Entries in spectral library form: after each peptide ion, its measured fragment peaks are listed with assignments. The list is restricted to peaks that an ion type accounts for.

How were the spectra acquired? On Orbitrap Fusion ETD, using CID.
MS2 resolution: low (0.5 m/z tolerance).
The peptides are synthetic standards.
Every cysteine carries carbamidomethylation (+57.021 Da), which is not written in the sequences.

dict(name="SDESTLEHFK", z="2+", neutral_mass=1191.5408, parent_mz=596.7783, ms2=[(203.1,104,"b2"),(294.2,126,"y2"),(431.3,201,"y3"),(486.9,443,"y8-H2O(2+)"),(496.0,342,"y8(2+)"),(560.3,289,"y4"),(587.6,1000,"p-H2O(2+)"),(673.4,243,"y5"),(774.4,249,"y6"),(775.4,138,"y6 isotope"),(861.4,283,"y7"),(899.3,144,"b8"),(990.4,104,"y8"),(1046.4,111,"b9")])
Confidence: 0.99

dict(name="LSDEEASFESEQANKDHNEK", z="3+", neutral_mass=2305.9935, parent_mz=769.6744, ms2=[(445.2,85,"b4"),(527.3,52,"y4"),(556.3,43,"b5-H2O"),(574.3,52,"b5"),(624.3,63,"y5-H2O"),(645.3,50,"b6"),(650.4,81,"y11(2+)"),(703.2,141,"y18(3+) or b13-H2O(2+)"),(715.1,101,"y12(2+)"),(732.2,102,"b7"),(788.6,158,"y13(2+)"),(832.1,426,"y14(2+)"),(867.6,596,"y15(2+)"),(932.1,417,"y16(2+)"),(996.6,256,"y17(2+)"),(1045.2,123,"y18-H2O(2+)"),(1054.2,1000,"y18(2+)"),(1097.7,437,"y19(2+)")])
Confidence: 0.99